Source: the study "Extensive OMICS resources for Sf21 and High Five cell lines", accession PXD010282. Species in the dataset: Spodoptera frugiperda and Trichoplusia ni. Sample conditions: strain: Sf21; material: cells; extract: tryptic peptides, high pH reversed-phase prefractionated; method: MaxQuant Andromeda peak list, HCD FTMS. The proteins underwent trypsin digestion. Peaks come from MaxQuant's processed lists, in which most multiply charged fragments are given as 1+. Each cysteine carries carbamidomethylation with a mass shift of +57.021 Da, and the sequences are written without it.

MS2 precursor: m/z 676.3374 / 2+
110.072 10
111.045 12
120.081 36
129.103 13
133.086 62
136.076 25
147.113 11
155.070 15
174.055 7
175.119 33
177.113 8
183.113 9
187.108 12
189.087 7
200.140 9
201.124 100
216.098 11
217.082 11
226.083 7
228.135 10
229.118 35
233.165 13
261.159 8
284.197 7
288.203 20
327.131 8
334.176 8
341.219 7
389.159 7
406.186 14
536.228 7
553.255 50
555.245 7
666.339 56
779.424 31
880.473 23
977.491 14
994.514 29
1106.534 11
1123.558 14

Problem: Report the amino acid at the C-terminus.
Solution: Arginine, written R.

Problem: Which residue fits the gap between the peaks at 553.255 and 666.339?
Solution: They sit 113.084 apart, and that matches leucine or isoleucine (L/I) (residue mass 113.084).

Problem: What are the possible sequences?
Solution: DLENTLIFCAR (very high, 99%)

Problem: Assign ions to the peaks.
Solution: 120.081 immonium F, 175.119 y1, 201.124 a2, 216.098 int NT, 229.118 b2, 233.165 int IF-CO, 261.159 int IF, 389.159 y3-NH3, 406.186 y3, 536.228 y4-NH3, 553.255 y4, 555.245 b5-H2O, 666.339 y5, 779.424 y6, 880.473 y7, 977.491 y8-NH3, 994.514 y8, 1123.558 y9